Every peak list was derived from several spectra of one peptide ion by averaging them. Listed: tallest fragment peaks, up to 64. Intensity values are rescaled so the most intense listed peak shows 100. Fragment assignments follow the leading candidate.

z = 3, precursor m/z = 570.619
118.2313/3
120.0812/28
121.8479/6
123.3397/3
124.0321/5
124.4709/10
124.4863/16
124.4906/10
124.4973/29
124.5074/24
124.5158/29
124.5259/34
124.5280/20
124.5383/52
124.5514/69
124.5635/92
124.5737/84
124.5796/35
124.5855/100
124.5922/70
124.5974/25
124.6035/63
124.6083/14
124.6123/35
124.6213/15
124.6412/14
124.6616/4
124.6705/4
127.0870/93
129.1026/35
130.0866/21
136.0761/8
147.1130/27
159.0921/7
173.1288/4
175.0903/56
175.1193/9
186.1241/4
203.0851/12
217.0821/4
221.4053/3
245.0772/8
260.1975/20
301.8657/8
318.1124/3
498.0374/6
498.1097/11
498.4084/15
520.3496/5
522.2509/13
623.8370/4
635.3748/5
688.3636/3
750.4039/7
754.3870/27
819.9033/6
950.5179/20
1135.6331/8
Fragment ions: y1 147.11, y2 260.20, y4 520.35, y5 635.37, y6 750.40, y8 950.52, y10 1135.63, y13++ 754.39, y14++ 819.90, b2 203.09, b3 318.11, y1-H2O 129.10, y1-NH3 130.09, y11-NH3++ 623.84, y12-NH3++ 688.36, a2 175.09, immonium F 120.08
Candidate: AMDEQGKSLDDFLIK
Reliability: 0.99
Share of listed intensity explained: 21%
Protein: DNA-binding protein H-NS (hns, P0ACF8)
Species: Escherichia coli

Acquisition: The sample was taken from Escherichia coli. Fragmentation | HCD.